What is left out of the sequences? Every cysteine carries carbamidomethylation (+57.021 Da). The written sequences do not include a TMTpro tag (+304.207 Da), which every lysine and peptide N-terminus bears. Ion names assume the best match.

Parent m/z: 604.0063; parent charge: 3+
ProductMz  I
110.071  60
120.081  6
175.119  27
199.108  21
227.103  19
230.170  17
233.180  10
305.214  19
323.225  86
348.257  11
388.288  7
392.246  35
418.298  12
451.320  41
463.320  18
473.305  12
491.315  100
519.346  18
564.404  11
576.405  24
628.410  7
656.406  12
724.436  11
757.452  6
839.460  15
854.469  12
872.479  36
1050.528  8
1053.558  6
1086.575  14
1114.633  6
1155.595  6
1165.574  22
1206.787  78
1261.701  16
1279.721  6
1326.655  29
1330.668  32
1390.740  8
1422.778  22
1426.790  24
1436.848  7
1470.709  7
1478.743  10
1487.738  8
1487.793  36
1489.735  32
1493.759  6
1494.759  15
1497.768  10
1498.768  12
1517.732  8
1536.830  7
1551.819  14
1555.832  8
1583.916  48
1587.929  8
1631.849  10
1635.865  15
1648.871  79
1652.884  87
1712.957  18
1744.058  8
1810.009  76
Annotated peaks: y1 (451.320); y2 (564.404); y3 (724.436); y4 (839.460); y6 (1053.558); b1 (418.298); b2 (519.346); b3 (656.406); b4 (757.452); b5 (872.479); b7 (1086.575); b5-18 (854.469); a3 (628.410); precursor (1810.009); immonium H (110.071); tag ion (305.214)
ID: ITHTDVDCLK
Assignment confidence: almost certain
Mass error: +1.1 ppm | Matched intensity: 24% | Protein: G1/S-specific cyclin-D2 (Ccnd2, Q04827) | Location: 234-243 | Organism: Rattus norvegicus | Neutral mass: 1808.997 Da

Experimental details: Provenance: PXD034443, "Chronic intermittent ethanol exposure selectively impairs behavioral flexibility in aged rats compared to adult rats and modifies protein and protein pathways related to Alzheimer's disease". This one is from Rattus norvegicus. Sample conditions: material: hippocampus; time: aged (70 weeks old at start); tmt mix: ethanol gavage and water gavage rats; fraction: 1. The proteins had been digested by trypsin. The mass spectrometer was Q Exactive HF.